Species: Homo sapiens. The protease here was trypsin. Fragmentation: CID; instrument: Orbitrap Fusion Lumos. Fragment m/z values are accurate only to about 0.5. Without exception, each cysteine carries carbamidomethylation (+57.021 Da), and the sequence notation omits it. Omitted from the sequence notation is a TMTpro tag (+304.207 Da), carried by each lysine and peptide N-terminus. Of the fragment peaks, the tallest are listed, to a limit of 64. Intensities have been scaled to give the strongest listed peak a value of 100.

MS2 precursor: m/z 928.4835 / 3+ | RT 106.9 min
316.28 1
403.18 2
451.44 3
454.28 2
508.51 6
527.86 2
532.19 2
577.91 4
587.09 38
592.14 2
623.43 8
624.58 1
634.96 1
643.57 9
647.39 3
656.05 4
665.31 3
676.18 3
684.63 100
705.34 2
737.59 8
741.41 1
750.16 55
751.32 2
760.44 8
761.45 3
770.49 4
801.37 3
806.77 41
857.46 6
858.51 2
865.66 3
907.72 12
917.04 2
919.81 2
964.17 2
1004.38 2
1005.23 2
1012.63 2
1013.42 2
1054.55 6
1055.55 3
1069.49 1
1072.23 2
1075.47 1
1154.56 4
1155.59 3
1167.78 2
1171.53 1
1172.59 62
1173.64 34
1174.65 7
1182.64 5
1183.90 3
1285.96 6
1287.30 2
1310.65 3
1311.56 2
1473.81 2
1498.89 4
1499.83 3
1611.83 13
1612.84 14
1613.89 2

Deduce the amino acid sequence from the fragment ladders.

With m/z 928.4835 and charge 3+, the precursor has a neutral mass of 2782.429 Da.

y ladder from the C-terminus, baseline water + proton = 19.018:
y1 451.44: +432.42 = K(+304.21)
y2 508.51: +57.07 = G
y3 623.43: +114.92 = D
y4 770.49: +147.06 = F
y5 857.46: +86.97 = S
y6 1004.38: +146.92 = maybe F, or M(+15.99)
y8 1172.59: +168.21 = a gap, perhaps A + P
y(n) 1473.81: +301.22 = a gap, perhaps D + W
Difference between MH+ and the last y ion: 1309.63 = an unassigned stretch

Start at 1.007 (a proton) and follow the b series from the N-terminus:
b(n) 647.39: +646.38 = a gap, perhaps R + W, after taking off the terminal +304.21
b(n) 760.44: +113.05 = L/I
b(n) 907.72: +147.28 = F
b(n) 1054.55: +146.83 = F
b(n) 1182.64: +128.09 = Q
b(n) 1310.65: +128.01 = Q
b(n) 1498.89: +188.24 = a gap, perhaps G + M, or S + T
b(n) 1611.83: +112.94 = L/I

So far the sequence reads [646.38 Da]LFFQQ[188.24 Da]L[168.21 Da][146.92 Da]SFDGK, with masses in place of the unread parts. Mass does not tell L from I, so L stands for either.

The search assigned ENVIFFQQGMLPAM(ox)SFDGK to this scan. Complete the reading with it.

Gap 646.38 -> (tmtpro)-ENV (646.361)
Gap 188.24 -> GM (188.062)
Gap 168.21 -> PA (168.090)
Gap 146.92 -> M(ox) (147.035)
Its calculated mass is 2782.432 Da, and the precursor gives 2782.429.

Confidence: 99%
Peak assignments: 451.44 -> y1; 508.51 -> y2; 623.43 -> y3; 770.49 -> y4; 857.46 -> y5; 1004.38 -> y6; 1172.59 -> y8; 587.09 -> y8++; 643.57 -> y9++; 1473.81 -> y11; 737.59 -> y11++; 801.37 -> y12++; 865.66 -> y13++; 1012.63 -> y15++; 647.39 -> b3; 760.44 -> b4; 907.72 -> b5; 1054.55 -> b6; 1182.64 -> b7; 1310.65 -> b8; 684.63 -> b9++; 1498.89 -> b10; 750.16 -> b10++; 1611.83 -> b11; 806.77 -> b11++; 1154.56 -> y8-H2O; 624.58 -> y3 M+1; 761.45 -> b4 M+1; 858.51 -> y5 M+1; 1055.55 -> b6 M+1; 1173.64 -> y8 M+1; 1311.56 -> b8 M+1; 1499.83 -> b10 M+1; 1612.84 -> b11 M+1